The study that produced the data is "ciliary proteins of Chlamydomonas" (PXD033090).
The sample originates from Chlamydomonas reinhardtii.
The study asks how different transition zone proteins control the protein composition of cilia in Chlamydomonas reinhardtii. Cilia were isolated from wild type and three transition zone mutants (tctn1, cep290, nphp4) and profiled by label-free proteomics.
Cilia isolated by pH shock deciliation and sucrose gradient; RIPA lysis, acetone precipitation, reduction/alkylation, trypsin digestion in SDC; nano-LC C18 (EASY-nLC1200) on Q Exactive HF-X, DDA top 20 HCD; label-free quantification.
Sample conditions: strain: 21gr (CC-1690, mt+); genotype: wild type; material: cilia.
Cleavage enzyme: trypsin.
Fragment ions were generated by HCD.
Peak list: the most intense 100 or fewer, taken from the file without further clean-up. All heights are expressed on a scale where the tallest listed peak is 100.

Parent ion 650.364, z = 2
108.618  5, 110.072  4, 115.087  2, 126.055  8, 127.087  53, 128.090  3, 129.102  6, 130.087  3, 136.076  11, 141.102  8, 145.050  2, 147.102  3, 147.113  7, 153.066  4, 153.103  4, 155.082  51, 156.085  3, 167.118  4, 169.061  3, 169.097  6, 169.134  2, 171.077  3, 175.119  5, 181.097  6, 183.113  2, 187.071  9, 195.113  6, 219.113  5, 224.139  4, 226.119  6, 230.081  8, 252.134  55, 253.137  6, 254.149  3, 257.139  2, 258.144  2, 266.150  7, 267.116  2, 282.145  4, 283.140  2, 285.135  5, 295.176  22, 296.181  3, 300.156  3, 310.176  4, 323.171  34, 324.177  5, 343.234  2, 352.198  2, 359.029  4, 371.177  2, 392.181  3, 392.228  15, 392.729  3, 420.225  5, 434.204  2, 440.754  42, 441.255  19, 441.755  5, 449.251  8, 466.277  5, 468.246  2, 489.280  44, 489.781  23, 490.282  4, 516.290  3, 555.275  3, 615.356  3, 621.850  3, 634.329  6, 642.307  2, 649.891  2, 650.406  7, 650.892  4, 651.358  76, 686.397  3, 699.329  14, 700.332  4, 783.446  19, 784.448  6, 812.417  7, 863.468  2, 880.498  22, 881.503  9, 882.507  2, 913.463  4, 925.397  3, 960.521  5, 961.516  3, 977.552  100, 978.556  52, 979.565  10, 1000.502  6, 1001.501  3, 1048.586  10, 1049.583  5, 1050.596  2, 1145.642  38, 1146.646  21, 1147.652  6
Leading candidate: GPPAPPPAVAAAQR
Certainty: firm
PTMs: none | Calculated mass: 1298.7095 Da | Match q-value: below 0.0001
Marked peaks:
127.087 → a2
128.090 → a2+i
141.102 → internal-PA-28
155.082 → b2
156.085 → b2+i
167.118 → internal-PP-28
169.097 → internal-PA
175.119 → y1
195.113 → internal-PP
224.139 → a3
252.134 → b3
253.137 → b3+i
266.150 → internal-PPA
295.176 → a4
296.181 → a4+i
323.171 → b4
324.177 → b4+i
392.228 → y8(2+)
392.729 → y8(2+)+i
420.225 → b5
440.754 → y9(2+)
441.255 → y9(2+)+i
441.755 → y9(2+)+2i
489.280 → y10(2+)
489.781 → y10(2+)+i
490.282 → y10(2+)+2i
516.290 → y5
615.356 → y6
621.850 → y13(2+)
686.397 → y7
783.446 → y8
784.448 → y8+i
863.468 → y9-17
880.498 → y9
881.503 → y9+i
882.507 → y9+2i
960.521 → y10-17
961.516 → y10-17+i
977.552 → y10
978.556 → y10+i
979.565 → y10+2i
1048.586 → y11
1049.583 → y11+i
1145.642 → y12
1146.646 → y12+i
1147.652 → y12+2i